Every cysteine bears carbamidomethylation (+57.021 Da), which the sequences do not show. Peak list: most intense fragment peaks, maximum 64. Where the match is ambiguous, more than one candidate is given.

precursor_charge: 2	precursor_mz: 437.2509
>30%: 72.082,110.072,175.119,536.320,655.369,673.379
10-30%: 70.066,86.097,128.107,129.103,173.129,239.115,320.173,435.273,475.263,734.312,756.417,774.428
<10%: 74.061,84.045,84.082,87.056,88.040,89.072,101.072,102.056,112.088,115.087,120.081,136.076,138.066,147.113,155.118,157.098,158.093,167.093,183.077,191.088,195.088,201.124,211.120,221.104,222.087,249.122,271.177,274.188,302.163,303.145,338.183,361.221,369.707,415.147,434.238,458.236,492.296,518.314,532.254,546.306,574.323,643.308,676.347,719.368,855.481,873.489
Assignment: VTHTFLR - 99%
Elemental formula: C40H64N12O10
Precursor mass error: +0.5 ppm
Cleavages seen: 5 of 6
Measured neutral mass: 872.487 Da
Order not fixed by the main ion series: F5-L6
Peak assignments: 72.08 is imm V | 673.38 is y5 | 110.07 is imm H | 536.32 is y4 | 655.37 is y5-H2O | 175.12 is y1 | 774.43 is y6 | 173.13 is a2 | 756.42 is y6-H2O | 239.12 is int(TH) | 86.10 is imm L/I | 435.27 is y3 | 320.17 is b3-H2O | 74.06 is imm T | 201.12 is b2 | 158.09 is y1-NH3 | 112.09 is imm R-NH3 | 221.10 is int(TH-H2O) | 211.12 is int(TH-CO) | 518.31 is y4-H2O | 271.18 is y2-NH3 | 338.18 is b3 | 120.08 is imm F | 249.12 is int(TF)

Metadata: Sample origin: Streptomyces rimosus subsp. rimosus. Sample details: material: cells. Cleavage enzyme: trypsin. MS/MS acquired on Q Exactive HF. Processing: isotope clusters collapsed and converted to charge 1; other peaks left as measured.